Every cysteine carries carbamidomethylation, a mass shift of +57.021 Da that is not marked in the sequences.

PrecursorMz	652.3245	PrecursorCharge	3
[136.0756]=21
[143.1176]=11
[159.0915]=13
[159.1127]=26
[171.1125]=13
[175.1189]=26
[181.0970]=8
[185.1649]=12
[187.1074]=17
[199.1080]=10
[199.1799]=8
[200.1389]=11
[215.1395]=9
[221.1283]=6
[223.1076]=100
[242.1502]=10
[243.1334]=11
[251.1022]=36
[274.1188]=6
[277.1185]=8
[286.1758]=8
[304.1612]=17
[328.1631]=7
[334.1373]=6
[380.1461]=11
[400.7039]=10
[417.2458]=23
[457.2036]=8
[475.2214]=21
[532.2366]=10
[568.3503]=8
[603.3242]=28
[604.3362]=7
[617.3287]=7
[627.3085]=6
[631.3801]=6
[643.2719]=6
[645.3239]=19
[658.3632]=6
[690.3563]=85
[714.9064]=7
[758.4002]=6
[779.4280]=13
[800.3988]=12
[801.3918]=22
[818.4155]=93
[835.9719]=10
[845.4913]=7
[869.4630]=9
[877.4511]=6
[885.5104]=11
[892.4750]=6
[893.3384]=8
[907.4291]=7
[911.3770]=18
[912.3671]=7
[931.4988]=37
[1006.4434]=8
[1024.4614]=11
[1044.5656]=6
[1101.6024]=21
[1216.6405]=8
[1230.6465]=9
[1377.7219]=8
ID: SYEPTFEGLIQSWIER [99%]
Chemical formula: C90H131N21O28; Calculated monoisotopic mass: 1953.9472 Da; Precursor error: +2.3 ppm; Intensity explained: 74%; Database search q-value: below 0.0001; Taxon: Nasonia vitripennis; Stretches of unproven order: S1-Y2, P4-T5
Peak labels: 175.1189 = y1 | 304.1612 = y2 | 417.2458 = y3 | 603.3242 = y4 | 690.3563 = y5 | 818.4155 = y6 | 931.4988 = y7 | 1101.6024 = y9 | 1230.6465 = y10 | 1377.7219 = y11 | 251.1022 = b2 | 380.1461 = b3 | 911.3770 = b8 | 1024.4614 = b9 | 800.3988 = y6-H2O | 801.3918 = y6-NH3 | 400.7039 = y6-H2O++ | 1006.4434 = b9-H2O | 223.1076 = a2 | 143.1176 = int. GL-CO | 171.1125 = int. GL | 181.0970 = int. PT-H2O | 199.1080 = int. PT | 215.1395 = int. IE-CO | 242.1502 = int. IQ | 243.1334 = int. IE | 274.1188 = int. SW | 277.1185 = int. FE | 334.1373 = int. FEG | 475.2214 = int. EPTF | 532.2366 = int. PTFEG | 645.3239 = int. PTFEGL | 136.0756 = immonium Y | 159.0915 = immonium W

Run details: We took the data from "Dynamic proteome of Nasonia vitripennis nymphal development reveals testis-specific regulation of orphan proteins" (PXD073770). This one is from Nasonia vitripennis. Peptides were generated by digestion with trypsin. Instrument for these spectra: Q Exactive HF.